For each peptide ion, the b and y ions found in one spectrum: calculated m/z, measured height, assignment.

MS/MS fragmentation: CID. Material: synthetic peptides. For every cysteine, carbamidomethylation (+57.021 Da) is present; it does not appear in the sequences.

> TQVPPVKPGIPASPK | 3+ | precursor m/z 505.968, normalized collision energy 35
147.113  1 [y1] | 166.102  1 [y3++] | 230.114  18 [b2] | 244.166  1 [y2] | 250.147  1 [y5++] | 306.689  1 [y6++] | 329.182  13 [b3] | 331.198  1 [y3] | 335.200  1 [y7++] | 383.727  2 [y8++]
402.235  1 [y4] | 424.255  1 [b8++] | 426.235  1 [b4] | 447.774  1 [y9++] | 452.766  1 [b9++] | 497.308  2 [y10++] | 499.287  5 [y5] | 523.287  1 [b5] | 545.835  2 [y11++] | 593.353  1 [b12++]
594.361  100 [y12++] | 612.372  1 [y6] | 622.356  2 [b6] | 636.869  1 [b13++] | 643.895  51 [y13++] | 669.393  1 [y7] | 685.396  1 [b14++] | 707.924  1 [y14++] | 750.451  1 [b7] | 766.446  1 [y8]
847.504  1 [b8] | 894.541  1 [y9] | 993.609  1 [y10] | 1017.609  1 [b10] | 1090.662  1 [y11] | 1185.699  1 [b12] | 1272.731  1 [b13]

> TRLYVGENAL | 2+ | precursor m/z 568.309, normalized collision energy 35
203.139  2 [y2] | 258.156  3 [b2] | 317.182  3 [y3] | 317.190  3 [b5++] | 371.240  2 [b3] | 410.222  1 [b7++] | 446.225  3 [y4] | 467.243  9 [b8++] | 502.762  100 [b9++] | 503.246  100 [y5]
517.785  1 [y9++] | 534.303  13 [b4] | 602.314  9 [y6] | 633.372  24 [b5] | 690.393  3 [b6] | 765.378  1 [y7] | 819.436  11 [b7] | 878.462  3 [y8] | 933.479  7 [b8] | 1004.516  6 [b9]
1034.563  1 [y9]

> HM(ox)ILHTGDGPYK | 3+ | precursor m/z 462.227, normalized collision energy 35
143.054  1 [b2++] | 147.113  15 [y1] | 199.596  1 [b3++] | 204.118  2 [y3++] | 256.138  1 [b4++] | 285.102  17 [b2] | 290.142  5 [y5++] | 324.668  95 [b5++] | 369.177  19 [y7++] | 375.192  44 [b6++]
398.186  15 [b3] | 403.703  9 [b7++] | 407.229  9 [y3] | 437.706  27 [y8++] | 464.250  9 [y4] | 489.727  21 [b9++] | 494.248  5 [y9++] | 511.270  59 [b4] | 538.253  20 [b10++] | 550.790  22 [y10++]
579.277  22 [y5] | 619.785  77 [b11++] | 624.308  69 [y11++] | 636.299  63 [y6] | 648.329  26 [b5] | 737.346  100 [y7] | 749.376  1 [b6] | 874.405  5 [y8] | 921.425  1 [b8] | 978.446  1 [b9]
987.489  1 [y9]

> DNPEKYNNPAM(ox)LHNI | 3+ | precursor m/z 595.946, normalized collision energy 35
192.106  1 [y3++] | 230.077  12 [b2] | 246.145  1 [y2] | 248.648  1 [y4++] | 292.637  1 [b5++] | 322.165  1 [y5++] | 327.130  1 [b3] | 357.684  1 [y6++] | 374.169  2 [b6++] | 383.204  3 [y3]
431.190  2 [b7++] | 456.173  1 [b4] | 463.232  6 [y8++] | 496.288  6 [y4] | 520.253  60 [y9++] | 536.738  6 [b9++] | 572.257  8 [b10++] | 601.785  2 [y10++] | 643.323  21 [y5] | 645.775  3 [b11++]
665.832  2 [y11++] | 702.317  2 [b12++] | 714.360  6 [y6] | 730.354  5 [y12++] | 747.331  4 [b6] | 778.880  100 [y13++] | 811.413  23 [y7] | 827.868  4 [b14++] | 835.901  1 [y14++] | 861.374  3 [b7]
925.456  1 [y8] | 975.417  8 [b8] | 1039.499  1 [y9] | 1072.469  1 [b9] | 1143.506  1 [b10] | 1202.562  1 [y10] | 1290.542  1 [b11] | 1330.657  1 [y11] | 1403.626  1 [b12]

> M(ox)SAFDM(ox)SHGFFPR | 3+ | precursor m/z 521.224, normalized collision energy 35
175.119  1 [y1] | 210.124  1 [y3++] | 235.075  21 [b2] | 272.172  2 [y2] | 306.112  13 [b3] | 312.169  1 [y5++] | 380.698  2 [y6++] | 419.240  9 [y3] | 424.214  7 [y7++] | 453.180  3 [b4]
470.170  4 [b8++] | 497.732  23 [y8++] | 498.681  6 [b9++] | 555.245  56 [y9++] | 566.309  2 [y4] | 568.207  5 [b5] | 572.215  1 [b10++] | 623.330  7 [y5] | 628.779  88 [y10++] | 645.750  1 [b11++]
664.298  100 [y11++] | 694.276  1 [b12++] | 707.814  30 [y12++] | 715.243  1 [b6] | 760.389  1 [y6] | 802.275  1 [b7] | 847.421  1 [y7] | 996.355  1 [b9] | 1109.483  1 [y9]

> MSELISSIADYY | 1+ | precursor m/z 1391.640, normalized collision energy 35
460.171  1 [y3] | 461.206  2 [b4] | 531.209  1 [y4] | 574.291  7 [b5] | 644.293  1 [y5] | 661.323  5 [b6] | 731.325  6 [y6] | 748.355  8 [b7] | 818.357  12 [y7] | 861.439  24 [b8]
931.441  7 [y8] | 932.476  9 [b9] | 1044.525  4 [y9] | 1047.503  30 [b10] | 1173.567  1 [y10] | 1210.566  100 [b11] | 1260.599  1 [y11]

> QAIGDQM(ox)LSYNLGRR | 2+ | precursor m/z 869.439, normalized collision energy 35
313.187  2 [b3] | 331.220  1 [y2] | 370.208  1 [b4] | 388.242  1 [y3] | 433.236  1 [y7++] | 485.235  1 [b5] | 501.326  1 [y4] | 563.295  2 [y9++] | 613.294  2 [b6] | 615.369  2 [y5]
627.325  100 [y10++] | 713.349  3 [y12++] | 760.329  1 [b7] | 769.891  5 [y13++] | 778.432  3 [y6] | 782.383  2 [b14++] | 805.409  19 [y14++] | 865.464  1 [y7] | 873.413  1 [b8] | 960.445  1 [b9]
978.548  2 [y8] | 1123.509  1 [b10] | 1125.583  1 [y9] | 1237.552  1 [b11] | 1253.642  5 [y10] | 1368.669  1 [y11] | 1407.657  1 [b13] | 1563.758  3 [b14]

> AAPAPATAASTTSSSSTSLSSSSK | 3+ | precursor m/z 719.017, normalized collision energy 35
234.145  9 [y2] | 240.134  7 [b3] | 311.171  30 [b4] | 321.177  23 [y3] | 348.182  1 [y7++] | 398.706  2 [y8++] | 408.209  89 [y4] | 408.224  89 [b5] | 442.222  3 [y9++] | 479.261  13 [b6]
485.738  5 [y10++] | 495.241  91 [y5] | 529.254  12 [y11++] | 572.770  8 [y12++] | 580.309  29 [b7] | 608.325  53 [y6] | 651.346  44 [b8] | 673.818  13 [y14++] | 695.357  67 [y7] | 722.383  14 [b9]
752.852  16 [y16++] | 788.371  13 [y17++] | 796.405  53 [y8] | 809.415  10 [b10] | 838.895  9 [y18++] | 874.413  84 [y19++] | 883.437  55 [y9] | 910.463  13 [b11] | 922.940  100 [y20++] | 958.458  13 [y21++]
970.469  38 [y10] | 1011.511  15 [b12] | 1057.501  16 [y11] | 1098.543  8 [b13] | 1144.533  16 [y12] | 1185.575  6 [b14] | 1245.580  1 [y13] | 1272.607  3 [b15] | 1460.686  3 [b17] | 1547.718  1 [b18]
1660.802  1 [b19]

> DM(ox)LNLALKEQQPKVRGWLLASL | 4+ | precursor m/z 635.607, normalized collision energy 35
219.134  19 [y2] | 263.070  16 [b2] | 290.171  3 [y3] | 376.154  6 [b3] | 381.573  1 [y10+++] | 403.255  1 [y4] | 456.610  2 [y12+++] | 458.252  1 [b8++] | 458.274  1 [y8++] | 490.197  5 [b4]
499.296  2 [y13+++] | 507.808  1 [y9++] | 509.273  1 [b13+++] | 516.339  2 [y5] | 522.773  7 [b9++] | 542.296  3 [b14+++] | 542.310  3 [y14+++] | 585.009  2 [y15+++] | 586.803  16 [b10++] | 594.329  9 [b15+++]
603.281  100 [b5] | 613.337  5 [b16+++] | 620.382  71 [y11++] | 622.703  11 [y16+++] | 646.383  5 [y17+++] | 650.832  21 [b11++] | 674.318  9 [b6] | 675.363  6 [b17+++] | 684.077  6 [y18+++] | 684.411  7 [y12++]
699.358  3 [b12++] | 702.419  4 [y6] | 713.058  12 [b18+++] | 748.441  10 [y13++] | 763.406  7 [b13++] | 774.431  2 [b20+++] | 787.402  6 [b7] | 808.798  1 [y21+++] | 812.940  14 [b14++] | 812.962  14 [y14++]
877.010  3 [y15++] | 890.991  1 [b15++] | 915.497  2 [b8] | 915.541  2 [y8] | 919.501  1 [b16++] | 933.552  2 [y16++] | 969.070  1 [y17++] | 1012.541  2 [b17++] | 1014.609  1 [y9] | 1025.612  2 [y18++]
1044.539  4 [b9] | 1082.634  1 [y19++] | 1125.625  1 [b19++] | 1142.704  1 [y10] | 1161.144  1 [b20++] | 1172.598  4 [b10] | 1204.660  1 [b21++] | 1239.757  1 [y11] | 1300.657  7 [b11] | 1397.709  1 [b12]
1495.874  1 [y13]

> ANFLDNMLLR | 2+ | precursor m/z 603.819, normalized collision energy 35
175.119  9 [y1] | 186.087  11 [b2] | 288.203  36 [y2] | 333.156  40 [b3] | 381.202  1 [y6++] | 401.287  36 [y3] | 437.744  1 [y7++] | 446.240  20 [b4] | 511.279  55 [y8++] | 532.328  12 [y4]
561.267  18 [b5] | 568.300  13 [y9++] | 646.370  30 [y5] | 675.310  4 [b6] | 761.397  100 [y6] | 806.350  7 [b7] | 874.482  75 [y7] | 919.434  10 [b8] | 1021.550  45 [y8] | 1032.518  15 [b9]